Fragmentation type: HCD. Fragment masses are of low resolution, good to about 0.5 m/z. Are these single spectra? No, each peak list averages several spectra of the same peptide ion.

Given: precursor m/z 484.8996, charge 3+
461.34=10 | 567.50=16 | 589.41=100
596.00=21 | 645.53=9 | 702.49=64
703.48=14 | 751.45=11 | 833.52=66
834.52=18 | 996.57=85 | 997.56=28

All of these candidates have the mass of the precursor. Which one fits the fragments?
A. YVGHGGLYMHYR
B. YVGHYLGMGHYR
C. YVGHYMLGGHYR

Answer: C (YVGHYMLGGHYR). Number of matched b and y ions: 4 for A, 6 for B and 9 for C.

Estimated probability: 99%
Fragment annotation: y5 at 589.41 | y8 at 996.57 | y7 at 833.52 | y6 at 702.49 | y8 isotope at 997.56 | y10++ at 596.00 | y7 isotope at 834.52 | y9++ at 567.50 | y6 isotope at 703.48 | b6 at 751.45 | b8++ at 461.34 | y11++ at 645.53